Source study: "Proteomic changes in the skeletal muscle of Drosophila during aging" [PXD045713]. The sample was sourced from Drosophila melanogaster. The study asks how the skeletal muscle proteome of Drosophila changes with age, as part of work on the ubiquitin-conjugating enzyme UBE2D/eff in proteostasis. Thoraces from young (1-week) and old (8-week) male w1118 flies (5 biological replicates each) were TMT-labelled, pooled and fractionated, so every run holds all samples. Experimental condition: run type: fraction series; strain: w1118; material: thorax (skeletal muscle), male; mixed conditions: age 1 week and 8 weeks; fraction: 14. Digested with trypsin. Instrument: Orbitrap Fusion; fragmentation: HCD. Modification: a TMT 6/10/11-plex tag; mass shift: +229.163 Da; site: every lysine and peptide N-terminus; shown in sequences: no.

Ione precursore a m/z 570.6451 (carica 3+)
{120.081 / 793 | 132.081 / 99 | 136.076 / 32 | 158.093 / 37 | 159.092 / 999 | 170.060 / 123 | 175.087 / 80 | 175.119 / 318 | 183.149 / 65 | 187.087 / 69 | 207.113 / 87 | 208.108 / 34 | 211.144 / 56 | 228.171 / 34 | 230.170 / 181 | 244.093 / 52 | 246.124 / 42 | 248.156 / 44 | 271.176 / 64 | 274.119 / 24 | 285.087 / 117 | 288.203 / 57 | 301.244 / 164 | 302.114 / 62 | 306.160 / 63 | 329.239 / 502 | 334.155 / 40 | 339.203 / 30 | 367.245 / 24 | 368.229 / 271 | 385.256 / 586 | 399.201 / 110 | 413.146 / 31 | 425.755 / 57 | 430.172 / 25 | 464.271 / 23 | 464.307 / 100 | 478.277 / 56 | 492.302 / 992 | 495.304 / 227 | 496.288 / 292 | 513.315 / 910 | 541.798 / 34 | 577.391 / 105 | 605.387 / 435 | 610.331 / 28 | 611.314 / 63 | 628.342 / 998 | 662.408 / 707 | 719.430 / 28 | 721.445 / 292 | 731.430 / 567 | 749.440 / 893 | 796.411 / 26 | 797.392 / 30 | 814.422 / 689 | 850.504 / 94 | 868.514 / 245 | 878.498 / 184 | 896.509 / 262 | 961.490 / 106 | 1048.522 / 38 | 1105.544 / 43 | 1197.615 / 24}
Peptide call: VYIGSFWDQPLR [99%]
Modifications: only the fixed ones
Formula: C79[13C]4H121N18[15N]O20
Error: -0.3 ppm
Intensity explained: 92%
Protein match: AT21416p (Past1, Q8T8W3)
Protein positions: 255-266
Protein's organism: Drosophila melanogaster
Annotated peaks:
- 175.119: y1
- 288.203: y2
- 385.256: y3
- 513.315: y4
- 628.342: y5
- 814.422: y6
- 961.490: y7
- 1048.522: y8
- 1105.544: y9
- 329.239: b1
- 492.302: b2
- 605.387: b3
- 662.408: b4
- 749.440: b5
- 896.509: b6
- 1197.615: b8
- 158.093: y1-NH3
- 271.176: y2-NH3
- 367.245: y3-H2O
- 368.229: y3-NH3
- 495.304: y4-H2O
- 496.288: y4-NH3
- 610.331: y5-H2O
- 611.314: y5-NH3
- 306.160: y5-NH3++
- 796.411: y6-H2O
- 797.392: y6-NH3
- 399.201: y6-NH3++
- 731.430: b5-H2O
- 878.498: b6-H2O
- 301.244: a1
- 464.307: a2
- 577.391: a3
- 721.445: a5
- 868.514: a6
- 183.149: internal-PL-CO
- 211.144: internal-PL
- 244.093: internal-DQ
- 274.119: internal-WD-CO
- 302.114: internal-WD
- 334.155: internal-FW
- 339.203: internal-QPL
- 430.172: internal-WDQ
- 120.081: imm(F)
- 136.076: imm(Y)
- 159.092: imm(W)
- 230.170: whole tag